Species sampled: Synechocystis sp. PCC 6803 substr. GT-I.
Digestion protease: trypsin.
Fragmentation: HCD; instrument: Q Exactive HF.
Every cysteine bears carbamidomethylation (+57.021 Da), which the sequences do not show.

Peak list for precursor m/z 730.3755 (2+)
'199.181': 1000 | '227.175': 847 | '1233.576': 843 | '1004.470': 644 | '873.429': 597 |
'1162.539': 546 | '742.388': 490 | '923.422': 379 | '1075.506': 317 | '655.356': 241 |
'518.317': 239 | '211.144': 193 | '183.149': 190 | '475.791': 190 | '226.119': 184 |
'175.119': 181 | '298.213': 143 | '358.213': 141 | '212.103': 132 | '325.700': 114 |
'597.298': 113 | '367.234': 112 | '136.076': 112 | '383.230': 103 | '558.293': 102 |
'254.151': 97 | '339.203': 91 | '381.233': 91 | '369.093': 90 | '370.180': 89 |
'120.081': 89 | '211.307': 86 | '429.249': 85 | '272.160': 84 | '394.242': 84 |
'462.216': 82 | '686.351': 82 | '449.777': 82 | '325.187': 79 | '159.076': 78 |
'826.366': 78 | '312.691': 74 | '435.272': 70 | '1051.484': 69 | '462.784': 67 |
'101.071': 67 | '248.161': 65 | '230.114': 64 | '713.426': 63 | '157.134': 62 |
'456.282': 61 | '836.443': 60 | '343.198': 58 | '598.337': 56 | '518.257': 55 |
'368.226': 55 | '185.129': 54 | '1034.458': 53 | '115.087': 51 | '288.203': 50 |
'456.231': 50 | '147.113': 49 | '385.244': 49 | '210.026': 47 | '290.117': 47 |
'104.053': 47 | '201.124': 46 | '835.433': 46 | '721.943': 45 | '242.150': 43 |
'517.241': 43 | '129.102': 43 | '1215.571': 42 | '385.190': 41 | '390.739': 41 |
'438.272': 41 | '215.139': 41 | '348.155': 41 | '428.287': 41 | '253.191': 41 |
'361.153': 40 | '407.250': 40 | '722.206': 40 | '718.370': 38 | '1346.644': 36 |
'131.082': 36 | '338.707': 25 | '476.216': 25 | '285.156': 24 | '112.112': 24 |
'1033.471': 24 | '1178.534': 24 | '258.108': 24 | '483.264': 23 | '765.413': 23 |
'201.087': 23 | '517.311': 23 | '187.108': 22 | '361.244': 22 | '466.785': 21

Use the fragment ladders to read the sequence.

The precursor appears at m/z 730.3755 with charge 2+; its neutral mass is 1458.736 Da.

Here is the y series, read from the C-terminus and starting from water plus a proton (19.018):
y1 175.119: +156.101 = R
y2 288.203: +113.084 = L/I
y3 435.272: +147.069 = F
y4 598.337: +163.065 = Y
y5 655.356: +57.019 = G
y6 742.388: +87.032 = S
y7 873.429: +131.041 = M
y8 1004.470: +131.041 = M
y9 1075.506: +71.036 = A
y10 1162.539: +87.033 = S
y11 1233.576: +71.037 = A
Spacing between the final y ion and MH+: 226.17 = perhaps L/I + L/I

b-ion series, N-terminus onward, starting at 1.007 (a proton):
b2 227.175: +226.168 = perhaps L/I + L/I
b3 298.213: +71.038 = A
b4 385.244: +87.031 = S
b5 456.282: +71.038 = A
b7 718.370: +262.088 = a gap consistent with D + F, or M + M

Reading, N- to C-terminus: [gap 226.168]ASAMMSGYFLR (unresolved stretches are given as masses). Leu and Ile weigh the same, so both are written L.

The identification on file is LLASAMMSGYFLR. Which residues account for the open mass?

LL accounts for the 226.168 gap (calc. 226.168).
Calculated mass 1458.736 Da; observed 1458.736 Da.

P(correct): 99%
Ion assignments: imm M 104.053, imm F 120.081, internal AS-CO 131.082, imm Y 136.076, internal LA-CO 157.134, internal AS 159.076, y1 175.119, internal LA 185.129, a2 199.181, internal ASA-H2O 212.103, b2 227.175, internal ASA 230.114, internal LAS-H2O 254.151, internal LAS 272.160, y2 288.203, internal SAM 290.117, b3 298.213, internal LASA 343.198, internal ASAM 361.153, b4-H2O 367.234, b4 385.244, a5 428.287, y3 435.272, b5-H2O 438.272, b5 456.282, y4 598.337, y5 655.356, b7 718.370, y6 742.388, y7 873.429, y8 1004.470, y9 1075.506, y10 1162.539, y11-H2O 1215.571, y11 1233.576